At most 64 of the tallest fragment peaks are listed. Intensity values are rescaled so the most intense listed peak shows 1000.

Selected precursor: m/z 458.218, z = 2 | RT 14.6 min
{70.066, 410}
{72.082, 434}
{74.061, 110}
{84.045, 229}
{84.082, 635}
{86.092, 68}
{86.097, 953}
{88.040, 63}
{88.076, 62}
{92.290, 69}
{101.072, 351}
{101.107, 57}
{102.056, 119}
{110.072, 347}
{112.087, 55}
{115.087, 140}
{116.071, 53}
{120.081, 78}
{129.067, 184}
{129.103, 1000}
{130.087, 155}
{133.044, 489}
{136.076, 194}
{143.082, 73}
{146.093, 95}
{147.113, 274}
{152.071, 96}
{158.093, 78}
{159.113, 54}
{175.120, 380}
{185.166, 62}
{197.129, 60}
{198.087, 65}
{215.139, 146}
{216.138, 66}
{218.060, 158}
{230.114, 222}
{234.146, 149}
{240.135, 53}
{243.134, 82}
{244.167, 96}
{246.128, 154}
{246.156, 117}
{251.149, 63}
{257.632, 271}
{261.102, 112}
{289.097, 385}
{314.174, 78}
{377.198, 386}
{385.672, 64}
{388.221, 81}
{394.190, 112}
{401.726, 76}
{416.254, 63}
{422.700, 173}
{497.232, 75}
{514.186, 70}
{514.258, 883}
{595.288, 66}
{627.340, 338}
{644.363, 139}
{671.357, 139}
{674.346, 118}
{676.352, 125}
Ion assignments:
y1 +R	175.120
y2 +A	246.156
y3 +M	377.198
y4 +H	514.258
y4^2+	257.632
y5 +I	627.340
y5^2+	314.174
y6^2+ +C(+57.02)	394.190
y7^2+ +G	422.700
b2 +AG	129.067
b3 +C(+57.02)	289.097
y1-NH3	158.093
y4-NH3	497.232
a2	101.072
a3	261.102
int. GC(+57.02)	218.060
int. IH	251.149
L/I immonium	86.097
H immonium	110.072
R-NH3 immonium	112.087
C(cam) immonium	133.044
Peptide candidates:
1. AGC(+57.02)IHMAR [99%]
Monoisotopic mass: 914.4215 Da | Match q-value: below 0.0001 | Taxon: Gibberella zeae | Precursor neutral mass: 914.421 Da

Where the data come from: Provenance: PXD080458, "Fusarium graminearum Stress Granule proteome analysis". Sample species: Fusarium graminearum. Sample conditions: extract: stress granule-enriched fraction. The digesting enzyme was trypsin. MS instrument: Q Exactive.